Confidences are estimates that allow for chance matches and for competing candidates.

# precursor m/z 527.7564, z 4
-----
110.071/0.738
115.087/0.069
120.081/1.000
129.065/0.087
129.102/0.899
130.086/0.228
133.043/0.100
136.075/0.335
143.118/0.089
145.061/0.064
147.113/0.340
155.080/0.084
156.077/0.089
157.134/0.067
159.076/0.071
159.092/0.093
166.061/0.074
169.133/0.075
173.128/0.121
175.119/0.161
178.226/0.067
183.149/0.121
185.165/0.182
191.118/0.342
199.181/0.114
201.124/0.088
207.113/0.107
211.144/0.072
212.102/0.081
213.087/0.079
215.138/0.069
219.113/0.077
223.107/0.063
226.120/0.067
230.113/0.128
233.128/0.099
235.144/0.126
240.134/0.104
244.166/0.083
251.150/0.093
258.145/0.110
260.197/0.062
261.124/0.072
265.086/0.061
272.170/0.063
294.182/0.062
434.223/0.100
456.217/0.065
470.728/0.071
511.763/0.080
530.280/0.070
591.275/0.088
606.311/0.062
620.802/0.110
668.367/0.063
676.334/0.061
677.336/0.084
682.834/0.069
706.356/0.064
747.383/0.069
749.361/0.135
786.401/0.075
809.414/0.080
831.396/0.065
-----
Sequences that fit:
1) AFTQYSGLSMHVRSHSGDK (90%)
Calculated mass: 2106.9905 Da; Precursor error: +2.8 ppm; Matched intensity: 60%; Bonds covered: 7 of 18; Observed mass: 2106.996 Da; Order not shown by the fragments: A1-F2, T3-Y5, S6-G7, S9-M10, H11-V12, R13-D18
Peak assignments:
-----
110.071/0.738 (imm. H)
115.087/0.069 (?)
120.081/1.000 (imm. F)
129.065/0.087 (?)
129.102/0.899 (y1-H2O)
130.086/0.228 (y1-NH3)
133.043/0.100 (?)
136.075/0.335 (imm. Y)
143.118/0.089 (?)
145.061/0.064 (int(SG))
147.113/0.340 (y1)
155.080/0.084 (?)
156.077/0.089 (?)
157.134/0.067 (?)
159.076/0.071 (?)
159.092/0.093 (?)
166.061/0.074 (?)
169.133/0.075 (?)
173.128/0.121 (int(LS-CO))
175.119/0.161 (?)
178.226/0.067 (?)
183.149/0.121 (?)
185.165/0.182 (?)
191.118/0.342 (a2)
199.181/0.114 (?)
201.124/0.088 (int(LS))
207.113/0.107 (?)
211.144/0.072 (?)
212.102/0.081 (int(TQ-H2O))
213.087/0.079 (?)
215.138/0.069 (?)
219.113/0.077 (b2)
223.107/0.063 (?)
226.120/0.067 (?)
230.113/0.128 (int(TQ))
233.128/0.099 (?)
235.144/0.126 (?)
240.134/0.104 (int(SGL-H2O))
244.166/0.083 (?)
251.150/0.093 (?)
258.145/0.110 (int(SGL))
260.197/0.062 (?)
261.124/0.072 (?)
265.086/0.061 (?)
272.170/0.063 (?)
294.182/0.062 (?)
434.223/0.100 (y8-H2O++)
456.217/0.065 (?)
470.728/0.071 (?)
511.763/0.080 (y9++)
530.280/0.070 (?)
591.275/0.088 (?)
606.311/0.062 (?)
620.802/0.110 (y11++)
668.367/0.063 (?)
676.334/0.061 (?)
677.336/0.084 (y12++)
682.834/0.069 (?)
706.356/0.064 (?)
747.383/0.069 (?)
749.361/0.135 (y14++)
786.401/0.075 (y7)
809.414/0.080 (?)
831.396/0.065 (?)
-----

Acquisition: The fragments were produced by HCD. Source: synthetic peptides.